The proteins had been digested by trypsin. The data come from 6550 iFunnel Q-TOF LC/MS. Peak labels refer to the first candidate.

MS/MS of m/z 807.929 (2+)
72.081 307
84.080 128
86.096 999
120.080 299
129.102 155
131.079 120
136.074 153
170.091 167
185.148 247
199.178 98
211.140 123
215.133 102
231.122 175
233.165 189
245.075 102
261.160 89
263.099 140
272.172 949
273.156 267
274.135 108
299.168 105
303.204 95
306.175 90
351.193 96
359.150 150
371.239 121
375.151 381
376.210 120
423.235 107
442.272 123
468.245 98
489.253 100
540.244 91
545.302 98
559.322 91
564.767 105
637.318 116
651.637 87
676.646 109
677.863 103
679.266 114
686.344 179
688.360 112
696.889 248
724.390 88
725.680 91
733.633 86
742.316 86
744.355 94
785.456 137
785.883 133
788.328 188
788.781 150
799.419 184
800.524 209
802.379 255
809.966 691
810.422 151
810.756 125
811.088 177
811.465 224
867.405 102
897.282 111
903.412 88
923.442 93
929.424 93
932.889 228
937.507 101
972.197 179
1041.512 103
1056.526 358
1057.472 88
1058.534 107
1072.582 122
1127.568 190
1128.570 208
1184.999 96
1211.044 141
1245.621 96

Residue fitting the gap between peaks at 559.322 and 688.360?
The residue mass of glutamate (E) is 129.043, which matches the gap of 129.038.

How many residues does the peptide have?
Peptide length = 14 residues.

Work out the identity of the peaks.
72.081,imm V
86.096,imm L/I
120.080,imm F
233.165,a2
261.160,b2
272.172,y2
299.168,internal NIA
371.239,y3
442.272,y4
559.322,b5
677.863,y12++
686.344,y6
688.360,b6
799.419,y7
1041.512,b9-NH3
1056.526,y9
1058.534,b9
1127.568,y10
1128.570,y10 13C

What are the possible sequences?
{"LFNIAEQIEDAVPR": "firm, 99%"}

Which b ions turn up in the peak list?
b2, b5, b6 and b9.

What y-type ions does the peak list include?
y2, y3, y4, y6, y7, y9, y10 and y12.

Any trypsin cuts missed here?
No.